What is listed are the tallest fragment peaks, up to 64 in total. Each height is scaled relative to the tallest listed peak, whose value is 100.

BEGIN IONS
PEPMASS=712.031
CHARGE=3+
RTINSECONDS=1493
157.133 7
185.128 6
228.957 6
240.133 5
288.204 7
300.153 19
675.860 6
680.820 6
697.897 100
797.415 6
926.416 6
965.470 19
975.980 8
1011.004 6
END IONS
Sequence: IADLEKDAGQKSTQMTELR
Estimated confidence: 90%
Could also be: none
Elemental formula: C88H152N26O33S
Monoisotopic mass: 2133.0736 Da
Share of listed intensity explained: 31%
Cleavages seen: 5 of 18
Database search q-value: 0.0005
Protein's organism: Caulobacter vibrioides
Neutral mass: 2133.071 Da
Residues the ladder does not order: L4-K11, S12-E17, L18-R19
What each peak is:
| m/z | ion |
|---|---|
| 157.133 | a2 |
| 185.128 | b2 |
| 288.204 | y2 |
| 300.153 | b3 |
| 965.470 | y8 |
| 1011.004 | y18 2+ |

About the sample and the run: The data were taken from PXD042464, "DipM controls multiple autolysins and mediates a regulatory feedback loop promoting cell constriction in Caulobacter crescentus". Organism of origin: Caulobacter vibrioides. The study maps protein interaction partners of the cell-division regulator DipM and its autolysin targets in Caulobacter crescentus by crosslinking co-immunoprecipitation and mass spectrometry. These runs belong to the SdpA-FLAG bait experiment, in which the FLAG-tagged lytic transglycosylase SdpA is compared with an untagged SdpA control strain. Conditions of this sample: strain: NA1000 derivative; material: cells; extract: anti-FLAG co-immunoprecipitation after formaldehyde crosslinking. Peptides were produced with trypsin as the protease. Acquired on Q Exactive Plus with HCD.